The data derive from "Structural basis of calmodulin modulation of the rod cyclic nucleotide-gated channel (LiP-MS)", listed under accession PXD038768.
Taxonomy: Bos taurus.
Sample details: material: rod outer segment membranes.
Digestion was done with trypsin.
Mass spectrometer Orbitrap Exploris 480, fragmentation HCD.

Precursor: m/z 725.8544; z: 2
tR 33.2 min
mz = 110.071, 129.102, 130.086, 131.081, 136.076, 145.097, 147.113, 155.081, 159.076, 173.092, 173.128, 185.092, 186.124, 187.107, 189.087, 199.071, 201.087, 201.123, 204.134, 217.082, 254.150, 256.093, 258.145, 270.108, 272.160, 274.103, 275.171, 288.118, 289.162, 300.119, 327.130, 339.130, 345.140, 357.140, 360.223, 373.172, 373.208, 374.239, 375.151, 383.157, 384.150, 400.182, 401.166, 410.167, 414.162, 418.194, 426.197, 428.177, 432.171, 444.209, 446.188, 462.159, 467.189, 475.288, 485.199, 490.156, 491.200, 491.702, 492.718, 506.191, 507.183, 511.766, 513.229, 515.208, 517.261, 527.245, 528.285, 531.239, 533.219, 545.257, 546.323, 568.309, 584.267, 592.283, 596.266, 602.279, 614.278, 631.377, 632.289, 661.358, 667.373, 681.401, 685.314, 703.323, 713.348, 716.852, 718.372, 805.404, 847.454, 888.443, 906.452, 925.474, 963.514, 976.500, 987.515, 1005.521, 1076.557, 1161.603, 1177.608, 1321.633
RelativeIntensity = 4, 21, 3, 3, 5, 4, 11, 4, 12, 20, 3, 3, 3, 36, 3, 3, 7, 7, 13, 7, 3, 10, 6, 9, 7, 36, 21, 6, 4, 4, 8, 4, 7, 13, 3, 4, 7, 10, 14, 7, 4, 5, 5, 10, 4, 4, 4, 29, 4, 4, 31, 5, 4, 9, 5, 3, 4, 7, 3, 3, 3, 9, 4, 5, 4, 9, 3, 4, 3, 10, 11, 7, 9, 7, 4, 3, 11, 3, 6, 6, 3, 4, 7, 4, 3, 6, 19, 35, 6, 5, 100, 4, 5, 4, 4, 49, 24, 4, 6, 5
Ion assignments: 906.452: y10, 1005.521: y11, 274.103: b3, 187.107: y2-NH3, 805.404: y9, 446.188: b5, 428.177: b5-H2O, 1076.557: y12, 129.102: y1-H2O, 275.171: y3, 173.092: TA internal, 718.372: y8, 375.151: b4, 204.134: y2, 357.140: b4-H2O, 159.076: b2, 546.323: y6, 147.113: y1, 545.257: b6, 374.239: y4, 256.093: b3-H2O, 270.108: DTA-H2O internal, 475.288: y5, 527.245: b6-H2O, 201.123: VT internal, 345.140: GDTA internal, 272.160: TAV internal, 373.208: TAVT internal, 217.082: DT internal, 258.145: y3-NH3, 1177.608: y13, 716.852: p-H2O 2+, 288.118: DTA internal, 888.443: y10-H2O, 145.097: TA-CO internal, 987.515: y11-H2O, 517.261: a6, 155.081: TA-H2O internal, 418.194: a5, 199.071: DT-H2O internal, 130.086: y1-NH3, 131.081: a2, 173.128: VT-CO internal, 189.087: TS internal, 186.124: y2-H2O, 254.150: TAV-H2O internal
Proposed peptide: TGDTAVTSGDATVAGK, 0.99
Precursor error: -0.3 ppm; Explained intensity: 72%; From protein: Retinal-specific phospholipid-transporting ATPase ABCA4 (ABCA4, F1MWM0); Location: 1984-1999; Organism: Bos taurus; Order not shown by the fragments: T1-G2, G9-D10